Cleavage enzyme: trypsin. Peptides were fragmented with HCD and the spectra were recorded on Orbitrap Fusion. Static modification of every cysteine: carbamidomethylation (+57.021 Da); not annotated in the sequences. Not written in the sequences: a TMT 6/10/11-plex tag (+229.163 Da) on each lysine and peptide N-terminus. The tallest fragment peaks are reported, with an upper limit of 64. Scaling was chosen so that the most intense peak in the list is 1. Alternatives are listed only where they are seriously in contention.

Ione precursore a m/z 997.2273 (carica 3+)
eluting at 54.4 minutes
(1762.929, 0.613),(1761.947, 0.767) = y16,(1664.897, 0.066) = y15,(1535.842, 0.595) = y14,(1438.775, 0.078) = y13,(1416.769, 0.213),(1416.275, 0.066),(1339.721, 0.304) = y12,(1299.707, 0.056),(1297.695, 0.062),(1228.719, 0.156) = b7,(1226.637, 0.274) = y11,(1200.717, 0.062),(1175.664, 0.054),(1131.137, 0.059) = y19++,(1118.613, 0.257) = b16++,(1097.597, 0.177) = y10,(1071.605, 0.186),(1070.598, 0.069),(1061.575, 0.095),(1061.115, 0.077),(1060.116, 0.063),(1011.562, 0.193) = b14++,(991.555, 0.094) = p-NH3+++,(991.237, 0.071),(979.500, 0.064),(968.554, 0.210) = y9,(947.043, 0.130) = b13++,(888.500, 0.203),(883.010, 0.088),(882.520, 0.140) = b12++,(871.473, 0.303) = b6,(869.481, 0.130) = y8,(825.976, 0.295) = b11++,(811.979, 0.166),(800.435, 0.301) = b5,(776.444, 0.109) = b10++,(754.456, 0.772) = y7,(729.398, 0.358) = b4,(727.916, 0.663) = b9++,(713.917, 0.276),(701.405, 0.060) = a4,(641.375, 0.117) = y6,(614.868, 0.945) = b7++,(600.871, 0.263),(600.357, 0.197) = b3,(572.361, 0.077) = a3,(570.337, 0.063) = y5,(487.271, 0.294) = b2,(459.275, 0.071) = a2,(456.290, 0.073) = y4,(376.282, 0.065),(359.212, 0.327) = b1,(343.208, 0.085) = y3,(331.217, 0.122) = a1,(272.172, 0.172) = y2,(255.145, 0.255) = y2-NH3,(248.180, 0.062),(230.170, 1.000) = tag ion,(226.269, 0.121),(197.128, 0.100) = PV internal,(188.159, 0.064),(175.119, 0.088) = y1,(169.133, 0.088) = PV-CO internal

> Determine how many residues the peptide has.
23 residues in total.

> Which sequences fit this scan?
EQLEAAKPEPVIEEVDLANLAPR
Estimated confidence: 99%

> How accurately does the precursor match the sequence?
Expected m/z 997.2252; deviation +2.1 ppm.